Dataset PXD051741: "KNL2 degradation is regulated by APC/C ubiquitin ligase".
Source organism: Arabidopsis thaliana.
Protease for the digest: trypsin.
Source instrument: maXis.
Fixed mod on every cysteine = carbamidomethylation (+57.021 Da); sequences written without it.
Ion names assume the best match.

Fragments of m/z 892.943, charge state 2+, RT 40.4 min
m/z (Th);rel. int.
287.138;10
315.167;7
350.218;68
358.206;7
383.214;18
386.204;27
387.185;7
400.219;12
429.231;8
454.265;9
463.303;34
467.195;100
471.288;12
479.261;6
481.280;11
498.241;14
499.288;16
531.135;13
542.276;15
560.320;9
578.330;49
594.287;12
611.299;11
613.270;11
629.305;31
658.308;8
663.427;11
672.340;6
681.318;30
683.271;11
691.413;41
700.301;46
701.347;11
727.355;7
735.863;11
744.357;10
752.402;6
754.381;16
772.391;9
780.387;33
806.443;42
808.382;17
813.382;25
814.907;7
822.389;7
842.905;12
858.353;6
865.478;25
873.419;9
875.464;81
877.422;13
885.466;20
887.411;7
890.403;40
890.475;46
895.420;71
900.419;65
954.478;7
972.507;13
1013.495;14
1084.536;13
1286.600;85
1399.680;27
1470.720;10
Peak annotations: 315.167 b_4, 358.206 a_5, 383.214 y_3, 386.204 b_5, 387.185 AISD internal, 481.280 b_6-H2O, 498.241 y_4, 499.288 b_6, 613.270 y_5, 683.271 y_6-NH3, 700.301 y_6, 701.347 b_8, 727.355 y_14-NH3²⁺, 735.863 y_14²⁺, 754.381 b_9-H2O, 772.391 b_9, 813.382 y_7, 814.907 y_16²⁺, 885.466 b_10, 900.419 y_8, 972.507 b_11, 1013.495 y_9, 1084.536 y_10, 1286.600 y_12, 1399.680 y_13, 1470.720 y_14
Possible sequences:
1) VGSAAISDALSISDDHAR | 99%
Modified residues: none | Calculated monoisotopic mass: 1783.8701 Da | Bond coverage: 12 of 17 | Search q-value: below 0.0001 | Order not shown by the fragments: V1-G2, S3-A4, S7-D8, H16-R18